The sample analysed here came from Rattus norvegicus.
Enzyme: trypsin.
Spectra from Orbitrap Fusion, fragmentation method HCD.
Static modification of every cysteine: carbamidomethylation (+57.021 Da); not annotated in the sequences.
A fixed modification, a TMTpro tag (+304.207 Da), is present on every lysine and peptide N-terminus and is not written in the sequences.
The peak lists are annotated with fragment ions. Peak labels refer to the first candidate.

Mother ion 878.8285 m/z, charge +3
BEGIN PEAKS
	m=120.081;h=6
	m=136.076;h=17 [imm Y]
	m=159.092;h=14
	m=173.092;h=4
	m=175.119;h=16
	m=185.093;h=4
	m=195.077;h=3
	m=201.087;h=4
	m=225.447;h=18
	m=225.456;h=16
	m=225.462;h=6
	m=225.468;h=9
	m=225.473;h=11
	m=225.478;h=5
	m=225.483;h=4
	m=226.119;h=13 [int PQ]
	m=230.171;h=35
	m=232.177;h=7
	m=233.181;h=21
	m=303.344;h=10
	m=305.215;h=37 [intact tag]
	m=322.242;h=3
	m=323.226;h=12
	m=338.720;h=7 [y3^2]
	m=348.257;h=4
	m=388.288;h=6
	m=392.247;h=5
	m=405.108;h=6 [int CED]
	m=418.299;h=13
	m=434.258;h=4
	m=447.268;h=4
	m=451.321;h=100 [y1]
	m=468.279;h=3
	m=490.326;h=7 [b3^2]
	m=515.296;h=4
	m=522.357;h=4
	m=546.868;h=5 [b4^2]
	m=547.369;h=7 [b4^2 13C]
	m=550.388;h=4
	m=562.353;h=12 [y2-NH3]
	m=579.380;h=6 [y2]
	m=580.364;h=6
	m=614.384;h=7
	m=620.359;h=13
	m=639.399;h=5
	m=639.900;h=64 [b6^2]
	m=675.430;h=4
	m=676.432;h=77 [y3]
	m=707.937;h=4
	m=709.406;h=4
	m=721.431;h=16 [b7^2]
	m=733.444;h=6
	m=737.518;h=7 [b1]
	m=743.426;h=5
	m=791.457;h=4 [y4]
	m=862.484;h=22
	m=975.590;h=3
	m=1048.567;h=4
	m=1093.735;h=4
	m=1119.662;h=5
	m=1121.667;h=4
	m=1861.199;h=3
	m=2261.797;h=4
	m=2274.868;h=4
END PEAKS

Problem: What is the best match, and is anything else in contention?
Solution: KLELADYLCEDPQK
Conf.: firm

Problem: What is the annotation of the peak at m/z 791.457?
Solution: The m/z 791.457 peak is y4, meaning the last 4 residues (DPQK), charge 1+.

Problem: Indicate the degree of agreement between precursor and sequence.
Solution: We calculate m/z 878.8258, so the error is +3.1 ppm.

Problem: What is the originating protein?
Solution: Inverted formin 2 (Inf2, A0ABK0LVR6), residues 937 to 950; the same sequence is also encoded elsewhere (other genes: 1).

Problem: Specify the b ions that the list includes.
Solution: b1, b3, b4, b6 and b7.